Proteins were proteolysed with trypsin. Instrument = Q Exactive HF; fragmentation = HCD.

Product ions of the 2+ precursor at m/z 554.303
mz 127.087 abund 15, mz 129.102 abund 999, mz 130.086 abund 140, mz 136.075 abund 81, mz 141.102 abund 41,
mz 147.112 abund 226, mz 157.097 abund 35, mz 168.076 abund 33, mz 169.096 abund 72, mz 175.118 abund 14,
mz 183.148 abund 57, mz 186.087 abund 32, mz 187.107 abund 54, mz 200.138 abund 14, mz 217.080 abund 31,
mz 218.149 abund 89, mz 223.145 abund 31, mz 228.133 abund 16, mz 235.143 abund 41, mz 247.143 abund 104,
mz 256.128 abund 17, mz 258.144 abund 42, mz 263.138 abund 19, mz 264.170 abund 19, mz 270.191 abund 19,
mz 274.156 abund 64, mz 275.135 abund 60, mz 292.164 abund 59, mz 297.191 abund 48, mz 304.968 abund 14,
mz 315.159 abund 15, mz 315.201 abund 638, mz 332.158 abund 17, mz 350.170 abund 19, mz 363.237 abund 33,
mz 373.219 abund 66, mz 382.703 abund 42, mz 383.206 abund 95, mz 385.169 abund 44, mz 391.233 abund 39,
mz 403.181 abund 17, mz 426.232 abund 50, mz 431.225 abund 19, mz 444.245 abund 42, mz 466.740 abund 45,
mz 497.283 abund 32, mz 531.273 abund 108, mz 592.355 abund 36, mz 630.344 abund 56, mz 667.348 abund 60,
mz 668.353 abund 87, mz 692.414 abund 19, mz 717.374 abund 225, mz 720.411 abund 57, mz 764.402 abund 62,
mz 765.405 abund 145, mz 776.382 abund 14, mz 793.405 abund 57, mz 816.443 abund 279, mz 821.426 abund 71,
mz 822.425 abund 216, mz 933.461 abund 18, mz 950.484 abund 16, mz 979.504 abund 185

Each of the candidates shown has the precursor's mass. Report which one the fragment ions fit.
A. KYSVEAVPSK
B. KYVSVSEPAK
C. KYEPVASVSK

The answer is B.

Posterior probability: 0.99
Interpreted peaks:
147.112	y1
218.149	y2
315.201	y3
444.245	y4
531.273	y5
630.344	y6
717.374	y7
816.443	y8
979.504	y9
292.164	b2
391.233	b3
793.405	b7
129.102	y1-H2O
130.086	y1-NH3
200.138	y2-H2O
297.191	y3-H2O
426.232	y4-H2O
274.156	b2-H2O
275.135	b2-NH3
373.219	b3-H2O
776.382	b7-NH3
264.170	a2
363.237	a3
141.102	PA-CO internal
169.096	PA internal
187.107	VS internal
217.080	SE internal
235.143	YV-CO internal
263.138	YV internal
332.158	YVS-H2O internal
350.170	YVS internal
385.169	SEPA internal
403.181	SVSE internal
136.075	imm. Y